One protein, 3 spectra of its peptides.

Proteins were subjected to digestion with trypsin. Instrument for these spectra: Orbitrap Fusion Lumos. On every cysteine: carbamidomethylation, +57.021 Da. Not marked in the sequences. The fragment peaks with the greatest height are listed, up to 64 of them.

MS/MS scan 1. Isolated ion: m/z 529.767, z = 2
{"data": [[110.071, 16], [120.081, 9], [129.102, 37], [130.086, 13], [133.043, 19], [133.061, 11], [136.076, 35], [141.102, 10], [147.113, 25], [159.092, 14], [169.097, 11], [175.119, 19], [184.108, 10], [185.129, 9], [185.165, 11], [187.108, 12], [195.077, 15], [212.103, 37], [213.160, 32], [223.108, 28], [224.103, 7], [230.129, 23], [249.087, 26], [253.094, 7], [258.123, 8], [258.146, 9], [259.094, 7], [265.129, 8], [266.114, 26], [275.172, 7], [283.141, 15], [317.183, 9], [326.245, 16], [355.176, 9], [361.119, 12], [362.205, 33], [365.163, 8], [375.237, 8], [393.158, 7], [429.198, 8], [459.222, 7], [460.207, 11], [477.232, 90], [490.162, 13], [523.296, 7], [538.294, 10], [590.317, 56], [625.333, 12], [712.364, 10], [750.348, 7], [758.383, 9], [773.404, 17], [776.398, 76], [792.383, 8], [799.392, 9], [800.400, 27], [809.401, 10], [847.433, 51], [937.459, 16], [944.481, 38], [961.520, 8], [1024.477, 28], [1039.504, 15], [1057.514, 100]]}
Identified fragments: 129.102: y1-H2O, 130.086: y1-NH3, 141.102: internal-PA-CO, 147.113: y1, 159.092: immonium W, 169.097: internal-PA, 184.108: a2, 195.077: b2-NH3, 212.103: b2, 230.129: internal-AW-CO, 258.123: internal-AW, 258.146: y2-NH3, 265.129: b3-H2O, 266.114: b3-NH3, 275.172: y2, 283.141: b3, 355.176: internal-PAW, 362.205: y3, 459.222: y4-H2O, 460.207: y4-NH3, 477.232: y4, 590.317: y5, 758.383: y6-H2O, 776.398: y6, 847.433: y7, 944.481: y8
Leading candidate: NPAWLN(+0.98)SQK [confident, 99%]

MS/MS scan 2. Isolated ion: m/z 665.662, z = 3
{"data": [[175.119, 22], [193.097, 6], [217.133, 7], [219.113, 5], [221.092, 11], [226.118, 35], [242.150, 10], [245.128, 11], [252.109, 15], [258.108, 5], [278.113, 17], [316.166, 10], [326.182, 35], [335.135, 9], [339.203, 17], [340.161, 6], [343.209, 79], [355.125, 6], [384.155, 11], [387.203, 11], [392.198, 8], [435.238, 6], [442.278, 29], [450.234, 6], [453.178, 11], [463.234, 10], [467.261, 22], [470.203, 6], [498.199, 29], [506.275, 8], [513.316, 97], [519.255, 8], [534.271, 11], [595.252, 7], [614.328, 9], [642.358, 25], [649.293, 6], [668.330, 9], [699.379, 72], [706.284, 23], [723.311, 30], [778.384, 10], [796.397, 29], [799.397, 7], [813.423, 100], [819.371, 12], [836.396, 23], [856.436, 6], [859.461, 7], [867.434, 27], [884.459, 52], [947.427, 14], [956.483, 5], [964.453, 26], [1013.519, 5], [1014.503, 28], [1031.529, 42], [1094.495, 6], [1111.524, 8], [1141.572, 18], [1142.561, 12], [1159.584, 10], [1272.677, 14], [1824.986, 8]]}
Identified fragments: 175.119: y1, 193.097: a2, 219.113: internal-FA, 221.092: b2, 226.118: internal-PQ, 242.150: internal-QL, 258.108: internal-GEA, 278.113: internal-YN, 326.182: y3-NH3, 335.135: internal-GYN, 339.203: internal-PQL, 340.161: internal-NPQ, 343.209: y3, 384.155: b3, 442.278: y4, 467.261: internal-PQLQ, 470.203: a4, 498.199: b4, 513.316: y5, 595.252: b5, 614.328: internal-PQLQF, 642.358: y6, 699.379: y7, 706.284: b6-NH3, 723.311: b6, 796.397: y8-NH3, 813.423: y8, 819.371: b7-NH3, 836.396: b7, 867.434: y9-NH3, 884.459: y9, 947.427: b8-NH3, 964.453: b8, 1013.519: y10-H2O, 1014.503: y10-NH3, 1031.529: y10, 1094.495: b9-NH3, 1111.524: b9, 1141.572: y11-H2O, 1142.561: y11-NH3, 1159.584: y11, 1272.677: y12
Leading candidate: YGYNPQLQFANGEAVPAR [confident, 99%]

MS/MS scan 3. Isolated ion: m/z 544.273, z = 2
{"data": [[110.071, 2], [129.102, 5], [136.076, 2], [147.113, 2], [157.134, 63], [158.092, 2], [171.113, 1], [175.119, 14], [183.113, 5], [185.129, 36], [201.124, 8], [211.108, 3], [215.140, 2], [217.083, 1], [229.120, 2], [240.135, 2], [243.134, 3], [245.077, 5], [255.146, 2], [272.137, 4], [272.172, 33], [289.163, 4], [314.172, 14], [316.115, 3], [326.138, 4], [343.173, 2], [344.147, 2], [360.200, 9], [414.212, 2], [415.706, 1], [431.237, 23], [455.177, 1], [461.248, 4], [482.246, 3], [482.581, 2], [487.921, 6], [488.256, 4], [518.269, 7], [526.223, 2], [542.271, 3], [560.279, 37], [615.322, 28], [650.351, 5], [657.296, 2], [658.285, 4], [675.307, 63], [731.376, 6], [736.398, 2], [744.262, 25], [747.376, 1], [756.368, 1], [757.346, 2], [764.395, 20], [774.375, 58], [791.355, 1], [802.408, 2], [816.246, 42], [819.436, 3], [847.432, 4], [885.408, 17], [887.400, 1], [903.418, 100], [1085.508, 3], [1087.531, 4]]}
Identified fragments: 157.134: a2, 158.092: y1-NH3, 175.119: y1, 185.129: b2, 201.124: internal-EV-CO, 211.108: internal-EV-H2O, 215.140: internal-IE-CO, 217.083: internal-DE-CO, 229.120: internal-EV, 243.134: internal-IE, 245.077: internal-DE, 272.137: y2-NH3, 289.163: y2, 314.172: b3, 316.115: internal-DEA, 326.138: internal-EVD-H2O, 343.173: y3-NH3, 344.147: internal-EVD, 360.200: y3, 414.212: y4-NH3, 431.237: y4, 542.271: y5-H2O, 560.279: y5, 658.285: y6-NH3, 675.307: y6, 756.368: y7-H2O, 757.346: y7-NH3, 774.375: y7, 885.408: y8-H2O, 903.418: y8
Leading candidate: AIEVDEAANR [confident, 99%]

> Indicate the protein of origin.
Hemocyanin/hexamerin middle domain-containing protein (g.21749, A0A1B6FNL6, Cuerna arida).

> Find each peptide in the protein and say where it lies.
NPAWLNSQK (255-263), YGYNPQLQFANGEAVPAR (312-329), AIEVDEAANR (430-439).

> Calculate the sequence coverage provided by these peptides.
37 of 451 residues, which is 8%.